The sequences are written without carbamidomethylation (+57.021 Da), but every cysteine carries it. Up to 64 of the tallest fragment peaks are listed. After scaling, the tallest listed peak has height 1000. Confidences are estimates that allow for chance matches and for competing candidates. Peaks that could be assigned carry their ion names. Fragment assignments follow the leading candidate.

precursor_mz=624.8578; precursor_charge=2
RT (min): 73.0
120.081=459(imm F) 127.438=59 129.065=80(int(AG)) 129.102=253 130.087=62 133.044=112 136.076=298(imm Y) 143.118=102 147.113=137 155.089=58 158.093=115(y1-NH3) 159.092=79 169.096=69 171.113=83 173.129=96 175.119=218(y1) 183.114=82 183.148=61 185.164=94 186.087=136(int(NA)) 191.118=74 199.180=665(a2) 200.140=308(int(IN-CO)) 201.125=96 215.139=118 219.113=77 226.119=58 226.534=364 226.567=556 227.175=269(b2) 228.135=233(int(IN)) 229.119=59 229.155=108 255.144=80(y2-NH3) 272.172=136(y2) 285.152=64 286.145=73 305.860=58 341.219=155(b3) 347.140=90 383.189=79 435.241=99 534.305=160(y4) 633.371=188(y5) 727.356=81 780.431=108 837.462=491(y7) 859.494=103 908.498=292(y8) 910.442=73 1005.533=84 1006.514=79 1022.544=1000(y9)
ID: LINAGFVVYPR
Estimated confidence: firm
Other possibilities: none
Modifications: none
Error: -1.3 ppm
Protein match: Glycosyl transferase family 2 (CBS1_06835, A0ABX5QSG8)
Protein positions: 152-162
Residues the ladder does not order: G5-F6, V8-Y9

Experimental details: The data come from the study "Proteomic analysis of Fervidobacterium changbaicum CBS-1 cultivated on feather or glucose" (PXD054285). The analysed material came from Fervidobacterium changbaicum. Experimental condition: strain: CBS-1; genome: CP026721. Digest: trypsin. MS/MS acquired on Orbitrap Exploris 480.